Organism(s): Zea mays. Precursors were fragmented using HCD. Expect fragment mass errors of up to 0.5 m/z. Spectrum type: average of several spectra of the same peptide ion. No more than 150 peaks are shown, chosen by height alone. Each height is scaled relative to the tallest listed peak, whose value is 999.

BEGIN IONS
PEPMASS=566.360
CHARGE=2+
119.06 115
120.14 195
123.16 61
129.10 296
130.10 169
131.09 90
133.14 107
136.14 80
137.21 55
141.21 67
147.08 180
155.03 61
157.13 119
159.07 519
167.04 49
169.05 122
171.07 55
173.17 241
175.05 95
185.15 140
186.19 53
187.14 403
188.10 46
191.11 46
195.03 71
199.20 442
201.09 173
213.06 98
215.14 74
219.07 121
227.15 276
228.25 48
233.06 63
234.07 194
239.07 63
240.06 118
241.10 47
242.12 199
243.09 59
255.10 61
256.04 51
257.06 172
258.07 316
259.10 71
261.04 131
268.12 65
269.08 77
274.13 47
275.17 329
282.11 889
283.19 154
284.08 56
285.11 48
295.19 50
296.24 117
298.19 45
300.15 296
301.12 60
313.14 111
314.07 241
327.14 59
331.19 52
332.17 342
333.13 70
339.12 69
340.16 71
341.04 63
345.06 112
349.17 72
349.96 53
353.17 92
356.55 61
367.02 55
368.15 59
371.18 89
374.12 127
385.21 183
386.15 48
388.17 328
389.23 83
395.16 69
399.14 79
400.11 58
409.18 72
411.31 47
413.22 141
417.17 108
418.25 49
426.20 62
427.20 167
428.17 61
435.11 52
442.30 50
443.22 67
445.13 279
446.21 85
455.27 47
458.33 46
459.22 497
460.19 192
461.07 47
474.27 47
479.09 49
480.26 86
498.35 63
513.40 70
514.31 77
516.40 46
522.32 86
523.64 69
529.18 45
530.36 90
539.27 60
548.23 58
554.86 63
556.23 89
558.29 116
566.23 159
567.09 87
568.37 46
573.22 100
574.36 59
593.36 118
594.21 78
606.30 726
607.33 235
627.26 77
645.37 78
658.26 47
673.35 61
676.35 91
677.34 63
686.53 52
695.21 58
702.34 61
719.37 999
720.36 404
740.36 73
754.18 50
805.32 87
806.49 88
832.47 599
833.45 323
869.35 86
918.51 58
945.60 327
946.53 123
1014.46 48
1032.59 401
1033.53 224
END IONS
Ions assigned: y1 at 147.08 | y2 at 275.17 | y3 at 388.17 | y4 at 459.22 | y5 at 606.30 | y6 at 719.37 | y7 at 832.47 | y8 at 945.60 | y9 at 1032.59 | b2 at 187.14 | b3 at 300.15 | b4 at 413.22 | b6 at 673.35 | y1-H2O at 129.10 | y2-NH3 at 258.07 | y3-NH3 at 371.18 | y6-NH3 at 702.34 | b2-H2O at 169.05 | b3-H2O at 282.11 | b4-H2O at 395.16 | a2 at 159.07 | a4 at 385.21 | imm(F) at 120.14 | y3 M+1 at 389.23 | y4 M+1 at 460.19 | y5 M+1 at 607.33 | y6 M+1 at 720.36 | y7 M+1 at 833.45 | y8 M+1 at 946.53 | y9 M+1 at 1033.53
Best match: VSLLLFALQK
Chance of being right: 99%
Chemical formula: C55H94N12O13 | Theoretical neutral mass: 1130.7063 Da | Matched intensity: 47% | Bond coverage: 9 of 9